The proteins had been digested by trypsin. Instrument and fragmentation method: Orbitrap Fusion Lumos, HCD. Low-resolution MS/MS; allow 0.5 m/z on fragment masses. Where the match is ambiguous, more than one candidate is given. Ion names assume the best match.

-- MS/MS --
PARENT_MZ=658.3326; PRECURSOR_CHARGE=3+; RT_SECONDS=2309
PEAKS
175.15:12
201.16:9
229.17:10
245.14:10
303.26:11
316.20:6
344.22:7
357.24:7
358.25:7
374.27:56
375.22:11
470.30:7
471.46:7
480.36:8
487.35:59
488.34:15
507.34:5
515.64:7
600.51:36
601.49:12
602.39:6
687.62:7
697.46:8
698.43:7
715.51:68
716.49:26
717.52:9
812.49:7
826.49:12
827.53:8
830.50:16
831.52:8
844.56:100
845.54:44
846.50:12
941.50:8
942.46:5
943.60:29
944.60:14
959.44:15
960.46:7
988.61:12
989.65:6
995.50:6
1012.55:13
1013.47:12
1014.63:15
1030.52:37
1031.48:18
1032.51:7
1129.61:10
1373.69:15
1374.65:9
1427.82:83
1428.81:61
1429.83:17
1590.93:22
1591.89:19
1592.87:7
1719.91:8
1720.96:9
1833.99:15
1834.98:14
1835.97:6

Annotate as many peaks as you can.
175.15  y1 +R
303.26  y2 +Q
374.27  y3 +A
487.35  y4 +I
600.51  y5 +L
715.51  y6 +D
844.56  y7 +E
943.60  y8 +V
1014.63  y9 +A
602.39  b5
830.50  b7 +LD
959.44  b8 +E
480.36  b8++
1030.52  b9 +A
515.64  b9++
1129.61  b10 +V
1373.69  b12 +ED
687.62  b12++
357.24  y3-NH3
826.49  y7-H2O
812.49  b7-H2O
941.50  b8-H2O
1012.55  b9-H2O
375.22  y3 13C
601.49  y5 13C
716.49  y6 13C
831.52  b7 13C
845.54  y7 13C
944.60  y8 13C
960.46  b8 13C
1031.48  b9 13C
1374.65  b12 13C

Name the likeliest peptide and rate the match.
EKETNLDEAVEDLIAQR
Estimated confidence: high

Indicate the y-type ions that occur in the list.
y1, y2, y3, y4, y5, y6, y7, y8 and y9.

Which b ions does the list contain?
b5, b7, b8, b9, b10 and b12.

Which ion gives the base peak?
The signal at m/z 844.56 corresponds to y7, namely the last 7 residues (EDLIAQR), charge 1+.

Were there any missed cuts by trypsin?
missed=1; after K2.